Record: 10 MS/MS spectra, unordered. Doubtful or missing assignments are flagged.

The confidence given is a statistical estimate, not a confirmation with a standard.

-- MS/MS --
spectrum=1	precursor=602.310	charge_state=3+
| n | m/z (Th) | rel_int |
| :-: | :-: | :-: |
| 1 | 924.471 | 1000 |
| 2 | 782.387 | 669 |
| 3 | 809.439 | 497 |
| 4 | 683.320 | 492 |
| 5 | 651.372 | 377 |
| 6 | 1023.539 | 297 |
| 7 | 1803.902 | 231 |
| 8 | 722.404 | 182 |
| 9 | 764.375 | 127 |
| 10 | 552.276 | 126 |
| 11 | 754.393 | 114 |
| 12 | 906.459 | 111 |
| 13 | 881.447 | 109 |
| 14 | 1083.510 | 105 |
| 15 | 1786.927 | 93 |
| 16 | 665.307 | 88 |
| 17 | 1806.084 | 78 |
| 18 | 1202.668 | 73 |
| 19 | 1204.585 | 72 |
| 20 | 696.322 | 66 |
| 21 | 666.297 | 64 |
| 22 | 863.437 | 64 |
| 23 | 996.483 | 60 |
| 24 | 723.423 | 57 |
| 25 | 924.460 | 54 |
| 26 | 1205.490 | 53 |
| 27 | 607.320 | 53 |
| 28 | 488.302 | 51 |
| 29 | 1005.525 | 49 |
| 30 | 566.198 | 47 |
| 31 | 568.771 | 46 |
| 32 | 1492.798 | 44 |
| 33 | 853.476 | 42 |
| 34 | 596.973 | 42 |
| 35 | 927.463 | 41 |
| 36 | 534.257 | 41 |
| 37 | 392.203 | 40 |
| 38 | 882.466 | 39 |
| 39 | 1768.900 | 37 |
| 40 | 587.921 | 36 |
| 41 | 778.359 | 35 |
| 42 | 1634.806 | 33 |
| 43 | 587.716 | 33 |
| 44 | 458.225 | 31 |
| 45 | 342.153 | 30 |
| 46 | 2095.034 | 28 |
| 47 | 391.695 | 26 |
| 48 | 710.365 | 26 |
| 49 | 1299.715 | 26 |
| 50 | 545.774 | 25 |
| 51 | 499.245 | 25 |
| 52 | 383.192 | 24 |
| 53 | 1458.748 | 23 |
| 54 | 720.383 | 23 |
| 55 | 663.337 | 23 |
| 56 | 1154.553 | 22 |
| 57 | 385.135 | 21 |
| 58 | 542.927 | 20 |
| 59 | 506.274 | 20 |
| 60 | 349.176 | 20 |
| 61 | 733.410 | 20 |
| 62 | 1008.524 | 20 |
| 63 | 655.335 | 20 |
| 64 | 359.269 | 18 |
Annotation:
- 359.269: y3
- 488.302: y4
- 651.372: y5
- 722.404: y6
- 809.439: y7
- 924.471: y8
- 1023.539: y9
- 720.383: y12++
- 552.276: b4
- 683.320: b5
- 782.387: b6
- 391.695: b6++
- 881.447: b7
- 996.483: b8
- 1083.510: b9
- 1154.553: b10
- 906.459: y8-H2O
- 1005.525: y9-H2O
- 534.257: b4-H2O
- 665.307: b5-H2O
- 666.297: b5-NH3
- 764.375: b6-H2O
- 863.437: b7-H2O
- 568.771: b10-H2O++
- 754.393: a6
Peptide: EVHK[Carboxymethyl]MVVDSAYEVIK
Match probability: 75%

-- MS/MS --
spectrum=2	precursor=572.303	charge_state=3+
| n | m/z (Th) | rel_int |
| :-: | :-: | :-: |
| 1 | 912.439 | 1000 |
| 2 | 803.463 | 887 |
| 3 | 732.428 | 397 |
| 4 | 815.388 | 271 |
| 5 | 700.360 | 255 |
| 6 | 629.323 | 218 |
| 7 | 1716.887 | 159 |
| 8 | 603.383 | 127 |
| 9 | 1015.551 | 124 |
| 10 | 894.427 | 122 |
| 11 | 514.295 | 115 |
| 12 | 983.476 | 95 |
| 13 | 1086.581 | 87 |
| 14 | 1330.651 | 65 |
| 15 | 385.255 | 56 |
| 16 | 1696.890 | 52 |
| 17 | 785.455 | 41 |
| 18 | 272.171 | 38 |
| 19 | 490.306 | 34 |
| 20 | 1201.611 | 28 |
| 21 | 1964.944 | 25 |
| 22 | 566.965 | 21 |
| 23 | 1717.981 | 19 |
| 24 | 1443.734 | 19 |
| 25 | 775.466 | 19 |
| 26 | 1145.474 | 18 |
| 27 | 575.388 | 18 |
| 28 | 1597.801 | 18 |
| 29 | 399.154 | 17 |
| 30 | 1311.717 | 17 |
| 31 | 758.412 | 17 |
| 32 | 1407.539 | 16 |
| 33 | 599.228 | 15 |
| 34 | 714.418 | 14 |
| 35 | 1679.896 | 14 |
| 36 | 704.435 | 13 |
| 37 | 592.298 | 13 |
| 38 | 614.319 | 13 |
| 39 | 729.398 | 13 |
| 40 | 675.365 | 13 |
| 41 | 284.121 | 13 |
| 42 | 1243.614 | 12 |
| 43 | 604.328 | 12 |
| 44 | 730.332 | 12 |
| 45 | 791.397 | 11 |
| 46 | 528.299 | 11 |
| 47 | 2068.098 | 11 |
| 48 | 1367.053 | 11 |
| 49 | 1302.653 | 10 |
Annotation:
- 272.171: y2
- 385.255: y3
- 514.295: y4
- 629.323: y5
- 700.360: y6
- 815.388: y7
- 912.439: y8
- 983.476: y9
- 490.306: b3
- 603.383: b4
- 732.428: b5
- 803.463: b6
- 1015.551: b8
- 1086.581: b9
- 1201.611: b10
- 1330.651: b11
- 1443.734: b12
- 894.427: y8-H2O
- 714.418: b5-H2O
- 785.455: b6-H2O
- 592.298: b10-H2O++
- 575.388: a4
- 704.435: a5
- 775.466: a6
- 1302.653: a11
- 284.121: int. APD
- 528.299: int. K[hydroxyisobutyryl]LEA
- 604.328: int. FK[hydroxyisobutyryl]LE
Peptide: KFK[hydroxyisobutyryl]LEAPDADELPR
Match probability: 75%
Lower-ranked matches: K[hydroxyisobutyryl]FKLEAPDADELPR (prob. 15%)
These differ only in where the modification sits.
Protein match: Aconitate hydratase, mitochondrial (Aco2, Q99KI0)

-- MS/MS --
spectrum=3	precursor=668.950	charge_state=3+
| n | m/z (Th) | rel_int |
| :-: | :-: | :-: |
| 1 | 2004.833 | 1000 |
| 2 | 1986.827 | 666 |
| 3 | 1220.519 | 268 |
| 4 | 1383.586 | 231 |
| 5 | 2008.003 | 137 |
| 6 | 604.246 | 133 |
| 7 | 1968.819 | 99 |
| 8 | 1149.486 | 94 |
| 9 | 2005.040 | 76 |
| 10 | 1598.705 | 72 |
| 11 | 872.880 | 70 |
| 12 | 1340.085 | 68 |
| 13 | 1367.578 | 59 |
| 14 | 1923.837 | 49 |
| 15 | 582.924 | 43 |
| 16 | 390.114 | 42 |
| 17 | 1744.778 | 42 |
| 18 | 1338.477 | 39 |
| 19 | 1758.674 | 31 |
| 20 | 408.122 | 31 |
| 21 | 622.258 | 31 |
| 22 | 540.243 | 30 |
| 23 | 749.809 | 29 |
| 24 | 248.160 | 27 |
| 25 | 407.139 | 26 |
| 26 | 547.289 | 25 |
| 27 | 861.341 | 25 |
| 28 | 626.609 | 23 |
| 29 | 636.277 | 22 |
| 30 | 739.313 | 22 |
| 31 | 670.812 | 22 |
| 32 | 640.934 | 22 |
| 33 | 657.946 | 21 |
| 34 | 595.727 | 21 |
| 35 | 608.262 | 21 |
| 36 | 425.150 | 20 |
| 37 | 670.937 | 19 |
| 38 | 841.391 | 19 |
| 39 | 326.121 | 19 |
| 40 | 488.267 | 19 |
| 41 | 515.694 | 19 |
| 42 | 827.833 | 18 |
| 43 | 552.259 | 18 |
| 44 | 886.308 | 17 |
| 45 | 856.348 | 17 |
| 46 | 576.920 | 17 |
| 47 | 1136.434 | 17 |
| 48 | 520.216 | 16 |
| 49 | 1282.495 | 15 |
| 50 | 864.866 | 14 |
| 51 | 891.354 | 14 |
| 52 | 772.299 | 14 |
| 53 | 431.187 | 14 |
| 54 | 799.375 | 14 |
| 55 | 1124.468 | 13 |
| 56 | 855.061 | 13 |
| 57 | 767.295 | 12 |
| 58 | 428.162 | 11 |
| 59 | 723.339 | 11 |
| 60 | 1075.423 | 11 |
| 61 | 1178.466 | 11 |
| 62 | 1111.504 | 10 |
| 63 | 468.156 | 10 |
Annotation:
- 248.160: y2
- 723.339: y6
- 1149.486: y10
- 1220.519: y11
- 1383.586: y12
- 872.880: y14++
- 408.122: b3
- 622.258: b4
- 856.348: b6
- 1282.495: b10
- 772.299: b12++
- 390.114: b3-H2O
- 604.246: b4-H2O
- 2004.833: prec
Peptide: EMM[Oxidation]K[hydroxyisobutyryl]YASDSHTC[Carbamidomethyl]VDTK
Match probability: 85%
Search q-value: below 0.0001
Protein match: Acyl-coenzyme A synthetase ACSM3, mitochondrial (Acsm3, Q3UNX5)
Order not shown by the fragments: E1-M2, S7-H10, T11-C12, V13-D14, T15-K16

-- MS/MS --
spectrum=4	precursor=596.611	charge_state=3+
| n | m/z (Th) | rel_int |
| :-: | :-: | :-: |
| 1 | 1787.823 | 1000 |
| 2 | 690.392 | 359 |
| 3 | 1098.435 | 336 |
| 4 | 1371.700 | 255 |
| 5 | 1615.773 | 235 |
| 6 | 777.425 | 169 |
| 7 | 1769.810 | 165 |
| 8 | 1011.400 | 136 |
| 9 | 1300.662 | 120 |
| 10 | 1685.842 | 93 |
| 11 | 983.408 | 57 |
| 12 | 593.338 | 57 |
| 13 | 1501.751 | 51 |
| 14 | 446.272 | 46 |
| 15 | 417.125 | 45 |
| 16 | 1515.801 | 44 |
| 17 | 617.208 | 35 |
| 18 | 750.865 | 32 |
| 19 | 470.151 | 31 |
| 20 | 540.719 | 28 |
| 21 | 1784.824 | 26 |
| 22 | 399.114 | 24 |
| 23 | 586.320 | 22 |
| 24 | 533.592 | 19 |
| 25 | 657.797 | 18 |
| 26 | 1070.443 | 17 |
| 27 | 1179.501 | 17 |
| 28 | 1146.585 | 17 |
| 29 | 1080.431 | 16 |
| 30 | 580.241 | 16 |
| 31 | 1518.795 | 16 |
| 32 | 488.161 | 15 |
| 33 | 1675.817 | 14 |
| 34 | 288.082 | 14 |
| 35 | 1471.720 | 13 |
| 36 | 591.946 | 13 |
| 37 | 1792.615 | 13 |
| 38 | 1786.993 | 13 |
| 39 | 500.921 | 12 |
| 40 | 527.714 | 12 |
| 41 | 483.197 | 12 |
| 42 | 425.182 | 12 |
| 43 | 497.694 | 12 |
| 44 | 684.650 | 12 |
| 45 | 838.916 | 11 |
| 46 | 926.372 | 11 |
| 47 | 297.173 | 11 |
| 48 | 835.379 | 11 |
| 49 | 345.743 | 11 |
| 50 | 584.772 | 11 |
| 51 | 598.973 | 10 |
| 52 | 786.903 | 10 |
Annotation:
- 446.272: y3
- 593.338: y4
- 297.173: y4++
- 690.392: y5
- 777.425: y6
- 586.320: y10++
- 1300.662: y11
- 1371.700: y12
- 500.921: y13+++
- 1615.773: y14
- 288.082: b3
- 417.125: b4
- 488.161: b5
- 617.208: b6
- 1011.400: b10
- 1098.435: b11
- 399.114: b4-H2O
- 470.151: b5-H2O
- 1080.431: b11-H2O
- 540.719: b11-H2O++
- 983.408: a10
- 1070.443: a11
- 1787.823: prec
Peptide: GDDEAESHGLSPFGK[hydroxyisobutyryl]R
Match probability: 90%
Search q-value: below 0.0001
Protein match: Dipeptidase 1 (Dpep1, P31428)
Order not shown by the fragments: G1-D2, S7-L10, G14-R16

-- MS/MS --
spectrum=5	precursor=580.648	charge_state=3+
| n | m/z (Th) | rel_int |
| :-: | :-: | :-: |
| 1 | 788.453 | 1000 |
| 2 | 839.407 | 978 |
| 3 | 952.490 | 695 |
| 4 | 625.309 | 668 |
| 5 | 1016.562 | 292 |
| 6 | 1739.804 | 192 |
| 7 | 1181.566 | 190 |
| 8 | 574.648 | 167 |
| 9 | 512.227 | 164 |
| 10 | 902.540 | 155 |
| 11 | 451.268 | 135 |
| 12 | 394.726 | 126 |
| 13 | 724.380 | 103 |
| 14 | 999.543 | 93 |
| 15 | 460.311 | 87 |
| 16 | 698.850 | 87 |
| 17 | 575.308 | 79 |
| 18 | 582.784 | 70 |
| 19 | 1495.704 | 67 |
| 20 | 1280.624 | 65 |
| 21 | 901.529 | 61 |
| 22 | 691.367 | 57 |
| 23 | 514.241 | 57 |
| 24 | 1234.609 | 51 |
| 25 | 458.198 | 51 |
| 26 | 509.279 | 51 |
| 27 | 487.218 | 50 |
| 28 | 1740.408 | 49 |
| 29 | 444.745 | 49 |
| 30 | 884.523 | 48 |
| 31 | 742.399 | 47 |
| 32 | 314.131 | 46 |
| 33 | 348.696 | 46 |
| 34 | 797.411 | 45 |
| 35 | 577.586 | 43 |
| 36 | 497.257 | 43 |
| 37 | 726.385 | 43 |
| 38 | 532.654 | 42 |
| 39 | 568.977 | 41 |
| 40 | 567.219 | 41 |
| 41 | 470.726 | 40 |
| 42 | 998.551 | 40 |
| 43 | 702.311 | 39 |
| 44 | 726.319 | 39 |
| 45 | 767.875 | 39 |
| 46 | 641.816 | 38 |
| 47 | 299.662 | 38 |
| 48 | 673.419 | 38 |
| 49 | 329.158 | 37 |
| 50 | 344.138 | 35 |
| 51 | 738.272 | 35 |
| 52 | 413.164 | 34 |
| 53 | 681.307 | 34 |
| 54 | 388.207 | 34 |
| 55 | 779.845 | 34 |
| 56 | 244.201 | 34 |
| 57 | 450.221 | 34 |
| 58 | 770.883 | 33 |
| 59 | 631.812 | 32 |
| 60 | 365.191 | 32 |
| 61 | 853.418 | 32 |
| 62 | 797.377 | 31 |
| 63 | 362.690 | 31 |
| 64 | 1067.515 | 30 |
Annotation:
- 460.311: y3
- 673.419: y5
- 788.453: y6
- 394.726: y6++
- 901.529: y7
- 451.268: y7++
- 1016.562: y8
- 365.191: b3
- 512.227: b4
- 625.309: b5
- 724.380: b6
- 362.690: b6++
- 839.407: b7
- 952.490: b8
- 1067.515: b9
- 1181.566: b10
- 1280.624: b11
- 797.411: b13++
- 998.551: y8-H2O
- 999.543: y8-NH3
- 631.812: b11-H2O++
- 574.648: prec-H2O+++
Peptide: LHNM[Oxidation]IVDLDNVVK[hydroxyisobutyryl]K
Match probability: 85%
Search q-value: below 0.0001
Protein match: MICOS complex subunit Mic60 (Immt, Q8CAQ8)
Order not shown by the fragments: L1-N3, V12-K13

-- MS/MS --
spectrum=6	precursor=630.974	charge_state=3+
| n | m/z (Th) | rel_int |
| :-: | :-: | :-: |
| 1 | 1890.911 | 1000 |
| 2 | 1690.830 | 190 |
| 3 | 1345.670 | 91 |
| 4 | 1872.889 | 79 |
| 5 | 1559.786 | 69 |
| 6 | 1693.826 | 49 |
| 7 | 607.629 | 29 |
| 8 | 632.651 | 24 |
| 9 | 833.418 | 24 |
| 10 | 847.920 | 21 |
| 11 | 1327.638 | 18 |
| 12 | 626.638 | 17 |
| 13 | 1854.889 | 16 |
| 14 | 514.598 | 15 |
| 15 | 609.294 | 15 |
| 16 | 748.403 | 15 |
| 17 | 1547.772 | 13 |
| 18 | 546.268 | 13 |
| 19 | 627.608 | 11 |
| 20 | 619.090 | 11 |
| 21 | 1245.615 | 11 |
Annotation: nothing assigned
Peptide: unassigned

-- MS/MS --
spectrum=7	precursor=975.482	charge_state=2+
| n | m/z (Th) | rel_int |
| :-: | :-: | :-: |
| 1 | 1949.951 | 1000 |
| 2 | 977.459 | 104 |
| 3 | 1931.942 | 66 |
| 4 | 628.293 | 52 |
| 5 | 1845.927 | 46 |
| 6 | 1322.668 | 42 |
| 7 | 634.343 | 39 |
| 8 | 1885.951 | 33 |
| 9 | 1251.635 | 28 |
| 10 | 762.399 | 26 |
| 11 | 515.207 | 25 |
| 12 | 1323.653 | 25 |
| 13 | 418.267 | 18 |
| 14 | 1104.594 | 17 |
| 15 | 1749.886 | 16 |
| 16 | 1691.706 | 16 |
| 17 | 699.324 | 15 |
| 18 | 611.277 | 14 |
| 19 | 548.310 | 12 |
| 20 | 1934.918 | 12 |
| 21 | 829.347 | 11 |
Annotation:
- 418.267: y4
- 634.343: y6
- 762.399: y7
- 1104.594: y9
- 1251.635: y10
- 1322.668: y11
- 1749.886: y15
- 515.207: b5
- 628.293: b6
- 699.324: b7
- 611.277: b6-NH3
- 829.347: b8-NH3
- 1949.951: prec
Peptide: AENEALAM[Oxidation]QK[hydroxyisobutyryl]QSEGLTK
Match probability: 90%
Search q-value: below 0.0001
Protein match: B-cell receptor-associated protein 31 (Bcap31, Q61335)
Order not shown by the fragments: A1-E2, N3-A5, Q9-K10, S12-E13, G14-K17

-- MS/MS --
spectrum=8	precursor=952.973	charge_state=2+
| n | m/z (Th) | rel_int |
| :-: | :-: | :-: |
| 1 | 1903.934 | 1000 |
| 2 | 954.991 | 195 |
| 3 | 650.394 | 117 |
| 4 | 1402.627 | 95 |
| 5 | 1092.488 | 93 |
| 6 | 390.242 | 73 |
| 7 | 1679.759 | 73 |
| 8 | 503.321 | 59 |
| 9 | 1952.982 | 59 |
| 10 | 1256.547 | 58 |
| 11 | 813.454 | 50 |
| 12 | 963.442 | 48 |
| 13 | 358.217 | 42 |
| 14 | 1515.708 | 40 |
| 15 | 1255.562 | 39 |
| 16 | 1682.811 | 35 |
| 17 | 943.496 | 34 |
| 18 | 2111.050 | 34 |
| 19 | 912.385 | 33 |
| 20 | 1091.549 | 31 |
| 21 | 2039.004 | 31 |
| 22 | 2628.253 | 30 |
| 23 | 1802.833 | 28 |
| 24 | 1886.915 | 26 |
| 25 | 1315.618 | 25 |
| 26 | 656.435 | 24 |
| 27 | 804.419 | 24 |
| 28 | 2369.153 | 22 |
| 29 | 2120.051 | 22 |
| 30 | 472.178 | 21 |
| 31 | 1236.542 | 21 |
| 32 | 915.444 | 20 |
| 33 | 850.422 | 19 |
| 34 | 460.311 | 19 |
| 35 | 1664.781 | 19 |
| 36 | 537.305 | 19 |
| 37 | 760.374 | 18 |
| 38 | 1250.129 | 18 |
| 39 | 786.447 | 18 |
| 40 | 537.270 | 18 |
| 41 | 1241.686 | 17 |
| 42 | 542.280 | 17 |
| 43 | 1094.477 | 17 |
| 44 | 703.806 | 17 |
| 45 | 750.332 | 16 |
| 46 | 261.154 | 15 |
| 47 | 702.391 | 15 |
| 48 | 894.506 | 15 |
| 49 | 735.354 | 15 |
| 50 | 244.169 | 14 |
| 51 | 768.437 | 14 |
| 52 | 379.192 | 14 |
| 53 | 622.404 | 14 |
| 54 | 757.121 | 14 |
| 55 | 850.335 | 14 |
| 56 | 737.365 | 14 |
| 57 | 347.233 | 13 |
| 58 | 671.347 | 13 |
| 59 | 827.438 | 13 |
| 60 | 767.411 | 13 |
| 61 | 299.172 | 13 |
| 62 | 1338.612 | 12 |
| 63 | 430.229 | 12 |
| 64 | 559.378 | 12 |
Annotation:
- 244.169: y2
- 963.442: y7
- 1092.488: y8
- 1255.562: y9
- 1402.627: y10
- 1515.708: y11
- 390.242: b3
- 503.321: b4
- 650.394: b5
- 813.454: b6
- 537.305: int. LYLF
Peptide: ILYLFYEDM[Oxidation]K[hydroxyisobutyryl]ENPK
Match probability: 40%

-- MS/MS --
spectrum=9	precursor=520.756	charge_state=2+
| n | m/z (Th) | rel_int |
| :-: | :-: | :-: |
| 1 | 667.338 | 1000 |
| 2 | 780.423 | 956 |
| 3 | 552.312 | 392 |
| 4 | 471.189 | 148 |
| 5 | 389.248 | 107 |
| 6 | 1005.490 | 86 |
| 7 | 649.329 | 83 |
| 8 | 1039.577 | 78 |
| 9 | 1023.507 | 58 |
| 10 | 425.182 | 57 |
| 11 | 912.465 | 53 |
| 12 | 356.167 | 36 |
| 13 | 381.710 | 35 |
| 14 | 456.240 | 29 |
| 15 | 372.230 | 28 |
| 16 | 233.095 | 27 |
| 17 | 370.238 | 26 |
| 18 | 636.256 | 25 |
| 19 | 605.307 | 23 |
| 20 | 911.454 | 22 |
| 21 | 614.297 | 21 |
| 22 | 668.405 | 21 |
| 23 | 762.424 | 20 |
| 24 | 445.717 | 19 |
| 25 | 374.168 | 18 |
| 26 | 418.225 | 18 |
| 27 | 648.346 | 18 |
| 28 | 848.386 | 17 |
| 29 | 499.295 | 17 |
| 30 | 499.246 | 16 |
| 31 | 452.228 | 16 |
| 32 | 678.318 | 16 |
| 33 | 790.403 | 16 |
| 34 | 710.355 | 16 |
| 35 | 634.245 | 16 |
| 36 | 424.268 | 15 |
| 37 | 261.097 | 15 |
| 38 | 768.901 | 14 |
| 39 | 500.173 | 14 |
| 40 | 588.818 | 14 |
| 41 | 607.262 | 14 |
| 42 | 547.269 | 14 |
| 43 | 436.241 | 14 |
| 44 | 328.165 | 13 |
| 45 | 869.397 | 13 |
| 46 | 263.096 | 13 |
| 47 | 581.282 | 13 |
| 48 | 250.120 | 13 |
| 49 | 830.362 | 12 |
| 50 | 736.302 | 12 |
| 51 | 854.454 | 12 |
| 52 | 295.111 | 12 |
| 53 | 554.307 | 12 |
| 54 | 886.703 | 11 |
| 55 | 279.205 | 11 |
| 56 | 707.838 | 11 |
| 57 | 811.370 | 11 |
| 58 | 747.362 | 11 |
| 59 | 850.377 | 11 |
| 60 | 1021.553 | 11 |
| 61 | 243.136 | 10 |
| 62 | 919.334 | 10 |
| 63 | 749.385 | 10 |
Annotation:
- 389.248: y2
- 552.312: y3
- 667.338: y4
- 780.423: y5
- 911.454: y6
- 456.240: y6++
- 374.168: b3
- 649.329: y4-H2O
- 762.424: y5-H2O
- 381.710: y5-H2O++
- 356.167: b3-H2O
- 471.189: b4-H2O
- 634.245: b5-H2O
- 848.386: b6-H2O
- 425.182: b6-NH3++
- 233.095: a2
Peptide: EMLDYK[hydroxyisobutyryl]R
Match probability: 90%
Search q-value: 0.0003
Protein match: UBX domain-containing protein 4 (Ubxn4, Q8VCH8)
Order not shown by the fragments: K6-R7

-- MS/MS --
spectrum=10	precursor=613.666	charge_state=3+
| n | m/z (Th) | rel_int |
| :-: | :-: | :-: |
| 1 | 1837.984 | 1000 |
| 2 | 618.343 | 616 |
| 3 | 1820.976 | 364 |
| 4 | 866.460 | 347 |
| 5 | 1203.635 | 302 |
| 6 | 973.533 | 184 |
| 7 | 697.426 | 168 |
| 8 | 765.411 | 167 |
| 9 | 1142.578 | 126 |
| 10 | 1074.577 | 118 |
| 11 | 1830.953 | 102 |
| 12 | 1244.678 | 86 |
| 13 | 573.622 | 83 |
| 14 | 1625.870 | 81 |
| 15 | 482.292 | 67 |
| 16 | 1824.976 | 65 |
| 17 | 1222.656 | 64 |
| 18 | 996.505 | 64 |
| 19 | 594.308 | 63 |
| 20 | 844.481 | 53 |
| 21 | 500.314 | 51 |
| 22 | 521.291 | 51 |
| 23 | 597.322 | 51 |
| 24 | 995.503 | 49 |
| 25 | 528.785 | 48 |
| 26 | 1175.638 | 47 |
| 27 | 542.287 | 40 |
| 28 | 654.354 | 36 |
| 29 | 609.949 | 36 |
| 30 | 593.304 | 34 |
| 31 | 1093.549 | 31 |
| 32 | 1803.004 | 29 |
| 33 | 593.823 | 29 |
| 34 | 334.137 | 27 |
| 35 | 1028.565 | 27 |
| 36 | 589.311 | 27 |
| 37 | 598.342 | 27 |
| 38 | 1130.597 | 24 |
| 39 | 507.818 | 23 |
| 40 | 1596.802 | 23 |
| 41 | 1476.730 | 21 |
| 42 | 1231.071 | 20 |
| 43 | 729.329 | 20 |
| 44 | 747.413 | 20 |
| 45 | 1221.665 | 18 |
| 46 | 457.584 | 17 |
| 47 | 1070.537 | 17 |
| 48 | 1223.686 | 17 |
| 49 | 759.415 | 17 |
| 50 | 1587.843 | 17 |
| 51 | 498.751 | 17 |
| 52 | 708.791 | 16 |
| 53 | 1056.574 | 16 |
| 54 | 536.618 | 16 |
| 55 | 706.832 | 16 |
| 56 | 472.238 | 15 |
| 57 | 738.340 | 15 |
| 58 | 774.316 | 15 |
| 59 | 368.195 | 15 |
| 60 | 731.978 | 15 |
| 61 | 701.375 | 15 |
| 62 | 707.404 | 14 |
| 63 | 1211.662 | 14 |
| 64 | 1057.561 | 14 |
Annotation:
- 521.291: y5
- 618.343: y6
- 765.411: y7
- 866.460: y8
- 995.503: y9
- 1142.578: y10
- 697.426: b6
- 844.481: b7
- 973.533: b8
- 1074.577: b9
- 1056.574: b9-H2O
- 1057.561: b9-NH3
- 528.785: b9-H2O++
- 1203.635: b10-H2O
- 701.375: b12-H2O++
- 1587.843: b14-H2O
- 472.238: int. PTSVS
- 482.292: int. PGLK[hydroxyisobutyryl]
Peptide: KSPGLK[hydroxyisobutyryl]FETFPTSVSK
Match probability: 35%

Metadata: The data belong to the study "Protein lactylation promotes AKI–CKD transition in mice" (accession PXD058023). The sample material stems from Mus musculus. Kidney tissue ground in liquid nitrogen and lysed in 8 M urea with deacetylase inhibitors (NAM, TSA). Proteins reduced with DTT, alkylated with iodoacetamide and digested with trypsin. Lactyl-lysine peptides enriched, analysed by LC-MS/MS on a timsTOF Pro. Proteins were subjected to digestion with trypsin. Instrument | timsTOF Pro. Fragment m/z values are singly charged equivalents where a charge could be assigned, and as recorded otherwise.